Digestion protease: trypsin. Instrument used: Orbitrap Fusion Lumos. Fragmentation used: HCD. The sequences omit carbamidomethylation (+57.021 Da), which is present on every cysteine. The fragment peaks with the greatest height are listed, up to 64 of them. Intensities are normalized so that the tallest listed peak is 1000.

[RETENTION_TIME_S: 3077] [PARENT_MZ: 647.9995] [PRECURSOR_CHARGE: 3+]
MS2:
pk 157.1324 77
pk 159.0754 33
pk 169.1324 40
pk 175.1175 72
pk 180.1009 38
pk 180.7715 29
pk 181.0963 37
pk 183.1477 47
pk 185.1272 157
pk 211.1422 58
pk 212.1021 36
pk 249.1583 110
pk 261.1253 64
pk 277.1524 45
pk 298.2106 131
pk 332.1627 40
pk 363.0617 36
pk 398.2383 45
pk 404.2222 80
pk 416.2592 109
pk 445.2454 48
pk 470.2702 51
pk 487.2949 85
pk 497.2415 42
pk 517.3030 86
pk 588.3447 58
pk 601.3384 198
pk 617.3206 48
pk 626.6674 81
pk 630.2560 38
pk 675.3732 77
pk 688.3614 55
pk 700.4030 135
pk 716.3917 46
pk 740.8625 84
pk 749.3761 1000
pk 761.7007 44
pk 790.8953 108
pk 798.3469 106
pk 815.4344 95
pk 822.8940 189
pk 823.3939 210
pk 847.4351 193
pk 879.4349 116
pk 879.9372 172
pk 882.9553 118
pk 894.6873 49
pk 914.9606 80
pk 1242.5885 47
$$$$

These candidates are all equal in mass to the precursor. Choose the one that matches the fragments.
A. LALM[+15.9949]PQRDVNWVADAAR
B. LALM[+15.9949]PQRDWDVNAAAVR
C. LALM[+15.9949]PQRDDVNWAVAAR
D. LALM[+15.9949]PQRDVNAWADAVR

Answer: B

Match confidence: 99%
Assignments: 157.1324 = a2 | 175.1175 = y1 | 185.1272 = b2 | 261.1253 = internal LM[+15.9949] | 298.2106 = b3 | 332.1627 = internal ALM[+15.9949] | 416.2592 = y4 | 445.2454 = b4 | 470.2702 = y5-NH3 | 487.2949 = y5 | 497.2415 = internal PQRD | 601.3384 = y6 | 626.6674 = prec-CH4SO+++ | 700.4030 = y7 | 740.8625 = y13-NH3++ | 749.3761 = y13++ | 790.8953 = y14-CH4SO++ | 798.3469 = internal PQRDWD | 815.4344 = y8 | 822.8940 = y14++ | 823.3939 = y14++ 13C | 847.4351 = y15-CH4SO++ | 879.4349 = y15++ | 879.9372 = y15++ 13C | 882.9553 = y16-CH4SO++ | 914.9606 = y16++ | 1242.5885 = b10